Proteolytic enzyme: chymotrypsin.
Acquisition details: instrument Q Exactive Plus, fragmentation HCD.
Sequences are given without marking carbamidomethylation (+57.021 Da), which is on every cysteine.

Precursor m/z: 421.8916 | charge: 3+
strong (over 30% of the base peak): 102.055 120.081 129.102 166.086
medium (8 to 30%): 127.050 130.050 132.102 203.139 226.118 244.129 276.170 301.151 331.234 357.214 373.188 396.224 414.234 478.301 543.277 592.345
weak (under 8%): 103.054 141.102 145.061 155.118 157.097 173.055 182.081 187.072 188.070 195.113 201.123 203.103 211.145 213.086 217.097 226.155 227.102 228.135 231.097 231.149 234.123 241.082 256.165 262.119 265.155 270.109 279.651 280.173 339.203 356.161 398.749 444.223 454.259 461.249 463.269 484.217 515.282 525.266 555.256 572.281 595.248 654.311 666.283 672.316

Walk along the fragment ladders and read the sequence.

The precursor appears at m/z 421.8916 with charge 3+; its neutral mass is 1262.653 Da.

Starting from water plus a proton (19.018), the y series reads from the C-terminus:
y1 132.102: +113.084 = L/I
y2 203.139: +71.037 = A
y3 331.234: +128.095 = K
y4 478.301: +147.067 = F
y5 592.345: +114.044 = N
Mass difference, last y ion to MH+: 671.32 = residues left unassigned

b ladder from the N-terminus, baseline proton = 1.007:
b2 244.129: +243.122 = maybe D + K, or R + S; order not shown
b3 357.214: +113.085 = L/I
b4 414.234: +57.020 = G
b5 543.277: +129.043 = E
b6 672.316: +129.039 = E

The steps fix [gap 243.122]LGEENFKAL, where a mass stands for residues that they leave open. Leu and Ile weigh the same, so both are written L.

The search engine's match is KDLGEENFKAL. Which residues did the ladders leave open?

- KD: calculated 243.122, observed 243.122
Total: 1262.651 Da calculated, 1262.653 Da from the precursor.

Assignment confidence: 99%
Marked peaks: Imm-F = 120.081, Imm-E = 102.055, b3 = 357.214, b5 = 543.277, b4 = 414.234, y1 = 132.102, y3 = 331.234, b2 = 244.129, FK internal = 276.170, y4 = 478.301, b4-H2O = 396.224, y5 = 592.345, y2 = 203.139, b2-H2O = 226.118, NFKA internal = 461.249, b3-H2O = 339.203, GE internal = 187.072, b6 = 672.316, b5-H2O = 525.266, NF-CO internal = 234.123, b6-H2O = 654.311, a5 = 515.282, NF internal = 262.119, b2-NH3 = 227.102